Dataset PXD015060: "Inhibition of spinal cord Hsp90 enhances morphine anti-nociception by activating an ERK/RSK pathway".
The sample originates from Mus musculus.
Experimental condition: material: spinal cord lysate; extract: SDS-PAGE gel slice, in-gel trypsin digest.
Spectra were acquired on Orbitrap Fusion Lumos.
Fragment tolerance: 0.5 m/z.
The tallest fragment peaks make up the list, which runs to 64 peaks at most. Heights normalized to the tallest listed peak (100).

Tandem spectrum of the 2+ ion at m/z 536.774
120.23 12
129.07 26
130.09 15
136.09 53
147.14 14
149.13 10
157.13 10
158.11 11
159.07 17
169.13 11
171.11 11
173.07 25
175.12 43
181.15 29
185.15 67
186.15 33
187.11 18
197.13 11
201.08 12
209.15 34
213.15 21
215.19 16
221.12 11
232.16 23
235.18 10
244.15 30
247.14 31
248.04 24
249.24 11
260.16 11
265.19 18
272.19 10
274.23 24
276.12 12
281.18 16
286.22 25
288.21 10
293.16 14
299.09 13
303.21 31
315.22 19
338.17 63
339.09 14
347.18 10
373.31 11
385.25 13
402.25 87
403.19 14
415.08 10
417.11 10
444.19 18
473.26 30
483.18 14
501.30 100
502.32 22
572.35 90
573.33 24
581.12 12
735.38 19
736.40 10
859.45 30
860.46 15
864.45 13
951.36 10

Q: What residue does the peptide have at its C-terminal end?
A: Arginine, symbol R.

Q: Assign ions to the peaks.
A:
- 175.12: y1
- 303.21: y2
- 402.25: y3
- 501.30: y4
- 572.35: y5
- 735.38: y6
- 864.45: y7
- 209.15: b2
- 338.17: b3
- 157.13: y1-H2O
- 158.11: y1-NH3
- 385.25: y3-NH3
- 483.18: b4-H2O
- 181.15: a2
- 136.09: immonium Y
- 403.19: y3 M+1
- 502.32: y4 M+1
- 573.33: y5 M+1
- 736.40: y6 M+1

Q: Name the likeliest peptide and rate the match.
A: [Ammonia-loss]-QPEYAVVQR 0.99

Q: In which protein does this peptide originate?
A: Neuronal cell adhesion molecule (Nrcam, Q810U4), residues 545 to 553.

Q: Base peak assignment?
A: At m/z 501.30 the ion is y4, which denotes the last 4 residues (VVQR), charge 1+.